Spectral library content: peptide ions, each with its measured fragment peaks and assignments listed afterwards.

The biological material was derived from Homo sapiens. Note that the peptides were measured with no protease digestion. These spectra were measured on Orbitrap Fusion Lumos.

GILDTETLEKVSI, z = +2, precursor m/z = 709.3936
104.071	10	?
104.107	20	?
120.081	10	?
122.081	19	?
129.102	31	?
131.071	9	?
132.102	11	y1
136.076	16	?
143.118	32	a2
147.102	10	?
152.057	8	?
171.113	22	b2
173.092	6	?
173.129	36	?
178.153	75	?
182.081	14	?
184.074	60	?
201.124	18	y2-H2O
215.140	7	?
219.135	44	y2
229.119	10	?
240.134	7	?
258.145	8	?
284.198	10	b3
312.157	10	?
362.136	8	?
429.229	13	?
446.299	17	y4
458.256	7	?
470.299	9	LEKV internal
500.274	9	b5
509.195	11	?
550.229	6	?
550.302	11	?
552.237	13	?
557.331	6	y5-H2O
563.451	6	?
568.278	7	?
568.312	12	?
570.247	38	?
571.346	7	?
575.343	12	y5
583.381	6	?
586.263	8	?
586.324	9	?
587.307	6	?
588.223	9	?
588.258	30	?
588.282	7	?
606.269	8	?
616.369	7	?
620.208	12	?
630.269	11	?
630.380	6	?
631.304	8	?
648.245	9	?
648.280	26	?
655.301	18	?
655.330	6	?
666.291	31	?
673.240	7	?
673.278	9	?
673.312	65	?
673.345	11	?
688.425	11	y6
691.286	37	?
691.322	100	?
691.360	24	?
691.392	8	?
700.343	7	?
700.387	9	precursor-H2O++
729.453	40	?
742.578	9	?
754.800	7	?
783.497	8	?
789.474	24	y7
794.462	7	?
801.439	21	?
825.409	11	?
839.013	9	?
843.449	6	b8
852.134	8	?
916.464	25	?
918.518	26	y8
929.571	21	?
938.497	18	?
954.480	12	b9-H2O
972.490	20	b9
974.890	9	?
994.970	8	?
1019.567	34	y9
1029.548	20	?
1038.572	7	?
1101.590	12	?
1106.517	8	?
1116.580	26	y10-H2O
1134.592	48	y10
1199.654	67	b11
1229.667	29	y11-H2O
1247.679	34	y11
Match probability: 0.99

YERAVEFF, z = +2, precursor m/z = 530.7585
102.055	3	Imm-E
104.071	2	?
110.072	2	?
116.071	23	?
120.081	45	Imm-F
122.082	2	?
129.103	18	?
136.076	7	Imm-Y
143.118	2	?
166.087	27	y1
173.093	1	?
173.129	2	?
178.154	4	?
182.082	4	?
184.074	1	?
186.088	2	?
199.108	2	?
201.088	2	?
201.124	2	?
213.088	2	?
215.140	4	?
217.101	5	?
217.119	5	?
219.150	2	?
243.135	3	?
247.145	1	?
249.124	2	EF-CO internal
277.119	2	EF internal
295.166	1	?
313.156	15	y2
314.136	6	?
332.194	7	?
371.230	2	?
372.203	3	?
389.256	2	?
411.189	4	?
429.199	4	?
431.263	3	?
449.216	2	b3
452.170	3	?
455.335	2	?
456.283	2	?
466.304	2	?
470.180	2	?
481.676	2	?
484.315	5	?
489.185	2	?
489.284	2	?
512.287	3	?
513.223	5	?
518.299	2	?
520.254	2	b4
539.323	2	?
546.294	2	?
557.331	3	?
561.305	2	?
570.269	2	?
578.332	12	?
591.327	9	a5
606.857	1	?
619.322	14	b5
631.384	11	?
638.389	2	?
652.307	3	?
656.400	8	?
669.323	2	?
674.829	1	?
677.401	3	?
699.313	2	?
702.385	5	?
720.370	14	a6
727.438	7	?
730.429	2	?
732.371	2	?
737.395	1	?
748.365	100	b6
765.391	3	?
768.407	4	y6
781.459	2	?
796.366	1	?
797.445	2	?
799.438	2	?
816.392	6	?
817.450	3	?
824.455	2	?
831.429	2	?
841.482	7	?
843.465	6	?
859.423	1	?
867.439	24	a7
877.423	3	b7-H2O
895.434	53	b7
912.519	11	?
916.517	3	?
926.502	5	?
944.511	11	?
971.433	3	?
1011.587	2	?
1059.589	8	?
1095.275	3	?
Match probability: 0.99

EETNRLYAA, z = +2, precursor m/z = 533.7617
102.055	4	a1
104.071	4	?
110.072	4	?
115.087	1	?
116.071	3	?
120.081	4	?
122.082	6	?
129.066	2	?
129.103	22	?
131.071	3	?
136.076	50	Imm-Y
141.103	1	?
146.082	4	?
161.093	31	y2
173.093	2	?
175.097	4	?
178.154	11	?
182.082	2	?
195.077	3	?
200.140	1	?
201.088	3	?
201.135	2	?
207.114	3	YA-CO internal
213.088	6	?
219.124	4	?
226.156	2	?
231.098	16	a2
235.109	9	YA internal
241.083	11	b2-H2O
249.161	3	LY-CO internal
252.145	14	?
259.093	9	b2
277.156	3	LY internal
279.135	2	?
293.114	1	?
296.172	18	?
298.138	1	?
315.647	2	b5++
319.141	2	?
324.157	5	y3
340.181	1	?
340.198	16	?
342.131	3	b3-H2O
363.184	5	b6-H2O++
372.200	1	TNR internal
412.199	1	?
454.269	1	?
480.235	2	b8-H2O++
498.234	2	?
515.263	2	?
516.247	4	?
523.641	3	?
541.297	2	?
550.500	2	?
560.503	2	?
593.343	7	y5
594.265	3	?
612.276	68	b5-H2O
630.286	12	b5
648.348	3	?
674.327	7	?
680.338	4	?
692.339	19	?
697.365	14	?
701.322	2	?
707.350	4	?
707.386	17	y6
708.335	2	?
715.376	11	a6
719.386	6	?
725.360	80	b6-H2O
737.634	1	?
743.371	31	b6
764.410	1	?
768.303	1	?
777.390	1	?
777.611	1	?
789.368	1	?
790.422	2	y7-H2O
792.000	2	?
807.376	4	?
808.434	79	y7
845.302	1	?
848.428	5	?
860.430	23	?
863.400	2	?
870.414	4	?
871.406	3	?
878.442	29	a7
888.424	100	b7-H2O
906.435	55	b7
919.465	1	y8-H2O
931.467	10	?
937.477	9	y8
941.451	1	?
949.477	4	a8
959.461	34	b8-H2O
977.472	14	b8
1065.583	13	?
1100.100	4	?
Match probability: 0.99

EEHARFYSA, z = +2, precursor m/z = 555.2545
102.055	1	a1
110.072	10	Imm-H
120.081	2	Imm-F
129.103	8	?
136.062	1	?
136.076	7	Imm-Y
159.077	1	y2-H2O
159.113	2	?
177.088	11	y2
178.151	3	?
182.082	2	?
187.108	1	?
195.077	1	?
213.088	1	?
225.099	1	?
231.098	7	a2
241.083	2	b2-H2O
251.103	2	YS internal
259.093	2	b2
267.110	1	EH internal
324.175	2	?
330.061	1	?
340.151	2	y3
348.071	1	?
350.147	2	?
378.142	9	b3-H2O
396.153	8	b3
449.180	2	b4-H2O
462.234	3	?
467.190	1	b4
538.239	2	?
545.735	2	?
546.752	3	?
579.363	1	?
605.282	7	b5-H2O
621.271	1	?
623.291	3	b5
625.311	1	y5-H2O
638.627	2	?
643.322	13	y5
664.396	1	?
675.338	3	?
694.392	1	?
714.359	43	y6
724.353	7	?
742.366	4	a6
752.350	18	b6-H2O
762.370	6	?
770.361	15	b6
780.381	3	?
804.382	2	?
808.434	5	?
833.408	3	y7-H2O
851.418	100	y7
873.403	1	?
887.418	32	?
905.429	19	a7
915.414	28	b7-H2O
923.460	7	?
933.424	26	b7
962.451	4	y8-H2O
971.411	2	?
974.451	4	?
980.460	10	y8
984.435	10	?
993.474	2	?
1002.444	27	b8-H2O
1010.493	23	?
1020.457	24	b8
1038.468	5	?
1055.472	2	?
1073.483	11	?
1091.494	84	?
1109.504	65	precursor
1109.561	24	?
1349.670	2	?
Match probability: 0.99

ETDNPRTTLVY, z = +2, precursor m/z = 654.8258
102.055	2	a1
104.071	2	?
110.072	2	?
120.081	3	?
129.103	12	?
136.076	16	Imm-Y
165.055	10	?
178.151	11	?
182.082	32	y1
185.093	2	?
185.165	2	LV-CO internal
195.077	3	?
203.103	3	a2
213.088	2	b2-H2O
213.161	2	LV internal
215.140	2	TL internal
226.156	2	?
231.098	3	b2
243.155	3	?
281.151	15	y2
293.115	3	?
328.115	3	b3-H2O
346.125	2	b3
397.137	3	?
397.354	2	?
414.163	2	?
429.666	3	?
431.198	2	?
431.690	2	?
438.179	3	?
440.203	5	?
449.208	4	b8-H2O++
493.695	2	?
500.759	6	?
514.756	5	b9++
550.293	2	?
564.291	2	b10++
569.342	2	PRTTL internal
575.719	4	?
584.232	3	?
616.665	2	?
622.964	3	?
635.462	2	?
659.880	2	?
710.300	2	?
715.711	2	?
720.391	2	?
736.149	2	?
744.439	2	?
760.412	2	?
762.282	2	?
766.689	2	?
769.834	2	?
780.594	2	?
782.457	3	?
783.400	3	?
791.134	2	?
796.362	3	b7-H2O
798.414	3	?
800.019	2	?
801.864	2	?
802.812	2	?
812.932	2	?
814.371	2	b7
817.979	2	?
825.867	2	?
829.657	2	?
833.451	2	?
849.486	21	y7
858.323	3	?
869.400	2	?
874.748	2	?
879.399	7	?
897.409	17	b8-H2O
899.466	2	?
907.230	2	?
915.420	24	b8
917.470	2	?
919.374	2	?
955.497	3	?
963.529	8	y8
970.175	2	?
982.501	2	?
984.479	6	?
986.384	4	?
993.469	2	?
998.531	3	?
1000.509	17	a9
1010.493	51	b9-H2O
1012.480	2	?
1028.505	100	b9
1032.745	2	?
1078.556	15	y9
1081.566	3	?
1099.577	12	a10
1109.561	18	b10-H2O
1127.573	55	b10
1179.605	2	y10
1190.574	2	?
1308.198	9	?
Match probability: 0.99

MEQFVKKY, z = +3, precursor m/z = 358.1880
101.071	4	Imm-Q
101.108	2	Imm-K
102.055	10	Imm-E
104.053	41	Imm-M
104.071	8	?
106.049	2	?
110.072	5	?
119.049	4	?
120.081	38	Imm-F
122.081	10	?
123.044	2	?
129.066	24	?
129.102	100	?
130.086	2	?
132.066	3	?
136.076	64	Imm-Y
147.113	3	?
165.055	12	?
167.082	4	?
178.153	10	?
182.082	23	y1
184.074	2	?
188.074	8	?
195.077	4	?
204.965	6	?
212.104	6	?
219.150	7	FV-CO internal
222.161	3	?
223.072	4	?
228.171	10	VK internal
230.150	2	?
233.096	11	a2
237.113	3	?
240.098	26	EQ-H2O internal
240.171	6	?
241.082	5	?
247.145	6	FV internal
248.140	2	?
251.151	2	?
257.198	29	KK internal
258.109	12	EQ internal
258.124	4	?
261.091	5	b2
268.664	2	?
269.174	3	y4++
275.208	3	?
281.125	4	?
293.151	16	y2-NH3
310.177	41	y2
316.693	2	?
320.161	2	?
336.512	2	?
338.147	3	?
340.176	5	?
341.146	10	?
356.267	3	VKK internal
370.141	4	?
375.240	4	FVK internal
387.167	19	EQF-H2O internal
389.151	5	b3
405.178	3	EQF internal
415.162	3	?
421.246	4	y3-NH3
438.272	37	y3
441.214	2	?
448.256	2	?
451.231	3	?
458.241	3	?
459.220	4	?
461.219	5	?
486.236	2	?
488.215	9	?
503.335	7	FVKK internal
521.346	3	?
537.341	14	y4
547.326	3	?
550.300	2	?
566.295	2	?
613.382	6	?
614.367	2	?
632.378	6	?
684.410	30	y5
694.393	4	?
717.314	4	?
717.430	8	?
743.410	2	?
760.437	16	?
778.450	3	?
788.432	4	?
794.457	10	?
795.443	30	y6-NH3
810.472	2	?
861.484	5	?
877.496	3	?
906.474	13	?
923.501	34	y7-H2O
941.508	5	y7
951.495	4	?
1024.548	23	?
2196.609	3	?
Match probability: 0.99